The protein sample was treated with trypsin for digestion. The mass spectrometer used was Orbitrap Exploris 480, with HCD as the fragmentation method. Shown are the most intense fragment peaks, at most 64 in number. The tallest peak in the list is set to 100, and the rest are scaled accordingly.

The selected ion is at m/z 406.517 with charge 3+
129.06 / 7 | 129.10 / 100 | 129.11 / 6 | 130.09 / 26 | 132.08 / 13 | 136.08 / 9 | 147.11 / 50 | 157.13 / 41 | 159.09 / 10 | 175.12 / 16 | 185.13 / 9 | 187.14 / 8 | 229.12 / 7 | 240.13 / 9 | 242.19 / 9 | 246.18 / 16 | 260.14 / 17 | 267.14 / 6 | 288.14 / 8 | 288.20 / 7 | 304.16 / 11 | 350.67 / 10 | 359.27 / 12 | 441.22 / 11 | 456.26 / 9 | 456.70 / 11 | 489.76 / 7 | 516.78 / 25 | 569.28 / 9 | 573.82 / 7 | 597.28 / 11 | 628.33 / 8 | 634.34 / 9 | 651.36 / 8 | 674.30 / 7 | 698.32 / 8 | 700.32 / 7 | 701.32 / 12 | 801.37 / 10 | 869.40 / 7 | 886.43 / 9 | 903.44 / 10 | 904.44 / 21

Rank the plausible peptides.
TWETMQHER - high

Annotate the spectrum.
imm. R (129.11) | imm. W (159.09) | y1 (175.12) | a2 (260.14) | b2 (288.14) | y2 (304.16) | y5^2 (350.67) | y3 (441.22) | y7-H2O^2 (456.70) | y4 (569.28) | y5 (700.32) | y6 (801.37)

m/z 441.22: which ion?
Identity of m/z 441.22: y3 - the last 3 residues (HER), charge 1+.

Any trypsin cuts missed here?
The peptide contains none.

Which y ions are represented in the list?
y1, y2, y3, y4, y5 and y6.